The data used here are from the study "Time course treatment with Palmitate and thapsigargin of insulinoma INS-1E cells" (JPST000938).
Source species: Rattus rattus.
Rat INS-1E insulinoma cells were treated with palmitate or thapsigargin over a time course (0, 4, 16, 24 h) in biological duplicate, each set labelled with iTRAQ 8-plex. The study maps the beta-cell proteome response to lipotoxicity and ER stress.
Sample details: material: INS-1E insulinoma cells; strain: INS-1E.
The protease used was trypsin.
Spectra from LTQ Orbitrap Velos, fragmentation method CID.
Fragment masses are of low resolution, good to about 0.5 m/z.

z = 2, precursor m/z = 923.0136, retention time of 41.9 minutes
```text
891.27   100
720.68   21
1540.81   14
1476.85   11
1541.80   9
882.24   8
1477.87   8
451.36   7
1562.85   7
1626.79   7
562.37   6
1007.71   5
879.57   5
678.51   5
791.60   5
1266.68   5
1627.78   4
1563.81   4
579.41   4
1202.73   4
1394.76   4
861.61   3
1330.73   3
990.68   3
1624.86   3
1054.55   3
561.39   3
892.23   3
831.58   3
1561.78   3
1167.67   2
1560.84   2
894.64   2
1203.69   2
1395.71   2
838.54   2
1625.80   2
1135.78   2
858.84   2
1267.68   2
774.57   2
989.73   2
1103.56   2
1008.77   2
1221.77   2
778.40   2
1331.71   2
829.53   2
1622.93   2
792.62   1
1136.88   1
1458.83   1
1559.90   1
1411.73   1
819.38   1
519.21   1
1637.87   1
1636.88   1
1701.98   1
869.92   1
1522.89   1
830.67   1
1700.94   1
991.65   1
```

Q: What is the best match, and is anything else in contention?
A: (+42.01)-TM(+15.99)DK(+304.21)SELVQK(+304.21), 0.99

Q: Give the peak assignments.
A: 451.36 (y1); 579.41 (y2); 678.51 (y3); 791.60 (y4); 1007.71 (y6); 720.68 (y7^2); 838.54 (b4); 1054.55 (b6); 1167.67 (b7); 1266.68 (b8); 1394.76 (b9); 561.39 (y2-H2O); 562.37 (y2-NH3); 990.68 (y6-NH3); 792.62 (y4+i); 991.65 (y6-NH3+i); 1008.77 (y6+i); 1267.68 (b8+i); 1395.71 (b9+i)

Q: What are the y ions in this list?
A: y1, y2, y3, y4, y6 and y7.